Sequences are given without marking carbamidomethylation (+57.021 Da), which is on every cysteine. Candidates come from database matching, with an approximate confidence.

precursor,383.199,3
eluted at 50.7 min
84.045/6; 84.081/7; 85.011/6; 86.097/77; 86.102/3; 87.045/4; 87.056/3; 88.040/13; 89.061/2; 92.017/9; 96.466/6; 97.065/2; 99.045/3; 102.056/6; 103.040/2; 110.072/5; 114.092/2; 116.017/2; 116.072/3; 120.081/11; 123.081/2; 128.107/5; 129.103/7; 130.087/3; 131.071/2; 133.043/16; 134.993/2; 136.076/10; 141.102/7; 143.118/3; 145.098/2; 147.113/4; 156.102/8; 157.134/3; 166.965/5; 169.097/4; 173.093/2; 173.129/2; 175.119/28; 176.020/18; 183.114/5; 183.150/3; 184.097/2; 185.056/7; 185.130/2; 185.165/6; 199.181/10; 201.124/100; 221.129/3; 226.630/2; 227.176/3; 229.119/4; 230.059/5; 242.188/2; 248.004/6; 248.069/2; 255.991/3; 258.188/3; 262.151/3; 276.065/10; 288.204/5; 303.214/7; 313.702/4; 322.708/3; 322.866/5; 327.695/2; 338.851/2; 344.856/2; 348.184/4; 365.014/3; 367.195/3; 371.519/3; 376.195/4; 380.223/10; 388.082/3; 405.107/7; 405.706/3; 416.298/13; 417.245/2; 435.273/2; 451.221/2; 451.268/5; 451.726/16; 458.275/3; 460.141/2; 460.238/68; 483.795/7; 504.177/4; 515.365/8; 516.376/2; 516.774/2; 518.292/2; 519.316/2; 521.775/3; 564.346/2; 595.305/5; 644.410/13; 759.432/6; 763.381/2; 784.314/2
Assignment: DICDEVIKR, 99%
PTMs: only the fixed ones
Formula: C47H82N14O17S
Theoretical neutral mass: 1146.5703 Da
Protein: Acr-14 (WBGene00114769, A0A2A6CIV9)
Residues: 324-332
Observed mass: 1146.575 Da
Order taken from the database: none
Fragment ions:
84.045: immonium E-H2O
84.081: immonium K-NH3
86.097: immonium L/I
88.040: a1
102.056: immonium E
133.043: immonium C(cam)
175.119: y1
201.124: a2
229.119: b2
242.188: int IK
248.069: int CD-CO
258.188: y4^2+
276.065: int CD
303.214: y2
313.702: y5-H2O^2+
322.708: y5^2+
344.856: y8^3+
380.223: y6^2+
405.107: int CDE
416.298: y3
451.726: y7-NH3^2+
460.238: y7^2+
504.177: b4
515.365: y4
516.774: y8^2+
644.410: y5
759.432: y6

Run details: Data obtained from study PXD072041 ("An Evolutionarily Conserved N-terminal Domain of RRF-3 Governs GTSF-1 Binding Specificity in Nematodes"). Species in the dataset: Caenorhabditis briggsae and Pristionchus pacificus. Experimental condition: material: whole animals (gravid adults); genotype: wild type; treatment: IgG control (rabbit IgG); time: adult; extract: immunoprecipitation. Protein digestion was performed with trypsin. The instrument in this experiment was Q Exactive Plus; ions were fragmented by HCD.